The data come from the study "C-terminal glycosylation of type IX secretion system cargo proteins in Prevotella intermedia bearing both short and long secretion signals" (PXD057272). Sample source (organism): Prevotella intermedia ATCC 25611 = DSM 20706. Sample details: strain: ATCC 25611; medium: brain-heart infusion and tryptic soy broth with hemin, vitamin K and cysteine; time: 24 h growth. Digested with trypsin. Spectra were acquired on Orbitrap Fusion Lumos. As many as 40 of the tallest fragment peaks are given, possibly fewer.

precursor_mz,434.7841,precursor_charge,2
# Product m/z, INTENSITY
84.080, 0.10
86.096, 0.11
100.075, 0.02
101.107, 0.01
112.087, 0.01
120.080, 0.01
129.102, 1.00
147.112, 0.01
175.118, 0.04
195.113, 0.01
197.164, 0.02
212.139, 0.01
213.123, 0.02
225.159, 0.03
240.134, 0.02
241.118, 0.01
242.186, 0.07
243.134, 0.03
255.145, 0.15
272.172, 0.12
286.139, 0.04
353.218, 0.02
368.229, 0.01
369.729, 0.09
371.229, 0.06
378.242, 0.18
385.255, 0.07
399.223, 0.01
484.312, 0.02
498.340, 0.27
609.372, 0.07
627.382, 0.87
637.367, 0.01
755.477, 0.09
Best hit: LKELIPR [0.99]
PTMs: none; Molecular formula: C40H73N11O10; Calculated mass: 867.5542 Da; Precursor error: -0.6 ppm; Protein: Elongation factor 4 (lepA, A0A2D3L8F6); Protein positions: 513-519; Precursor neutral mass: 867.554 Da
Annotated peaks: y1 = 175.118, y2 = 272.172, y3 = 385.255, y4 = 498.340, y5 = 627.382, y6 = 755.477, y6^2 = 378.242, b2 = 242.186, b3 = 371.229, b4 = 484.312, y2-17 = 255.145, y3-17 = 368.229, y5-18 = 609.372, y6-17^2 = 369.729, b2-17 = 225.159, b3-18 = 353.218, int EL = 243.134, K-17 immonium = 84.080, L/I immonium = 86.096, K immonium = 101.107, R-17 immonium = 112.087